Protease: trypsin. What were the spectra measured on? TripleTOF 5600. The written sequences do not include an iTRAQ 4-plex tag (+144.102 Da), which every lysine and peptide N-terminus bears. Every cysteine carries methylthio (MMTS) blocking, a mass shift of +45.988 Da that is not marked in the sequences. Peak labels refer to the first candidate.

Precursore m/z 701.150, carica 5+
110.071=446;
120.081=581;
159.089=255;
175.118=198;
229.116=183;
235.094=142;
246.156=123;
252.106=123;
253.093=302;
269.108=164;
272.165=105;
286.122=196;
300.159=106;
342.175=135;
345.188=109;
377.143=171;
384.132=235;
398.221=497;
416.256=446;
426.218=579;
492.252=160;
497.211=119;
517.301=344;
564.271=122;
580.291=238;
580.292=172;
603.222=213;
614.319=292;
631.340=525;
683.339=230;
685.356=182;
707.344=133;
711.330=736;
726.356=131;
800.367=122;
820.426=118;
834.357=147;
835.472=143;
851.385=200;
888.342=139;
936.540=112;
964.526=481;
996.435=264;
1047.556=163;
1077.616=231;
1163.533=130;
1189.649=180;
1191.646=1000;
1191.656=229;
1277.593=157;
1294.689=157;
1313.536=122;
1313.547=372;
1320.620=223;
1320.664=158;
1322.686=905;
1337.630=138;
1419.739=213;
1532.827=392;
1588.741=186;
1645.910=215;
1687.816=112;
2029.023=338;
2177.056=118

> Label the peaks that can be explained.
175.118 (y1), 246.156 (y2), 416.256 (y4), 517.301 (y5), 631.340 (y6), 851.385 (y8), 1588.741 (y15), 345.188 (b2), 492.252 (b3), 835.472 (b5), 964.526 (b6), 1077.616 (b7), 1191.656 (b8), 1322.686 (b9), 1419.739 (b10), 1532.827 (b11), 1645.910 (b12), 2029.023 (b15), 614.319 (y6-NH3), 685.356 (y7-NH3), 834.357 (y8-NH3), 1294.689 (a9), 253.093 (HD internal), 384.132 (MHD internal), 497.211 (IMHD internal), 707.344 (PIIMHD internal), 110.071 (H immonium), 120.081 (F immonium)

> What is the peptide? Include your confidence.
AEFAKELNMPIIMHDFLTGGFCANTGLAR [99%]

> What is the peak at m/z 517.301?
The m/z 517.301 peak is y5, meaning the last 5 residues (TGLAR), charge 1+.

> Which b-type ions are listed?
b2, b3, b5, b6, b7, b8, b9, b10, b11, b12 and b15.

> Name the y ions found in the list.
y1, y2, y4, y5, y6, y8 and y15.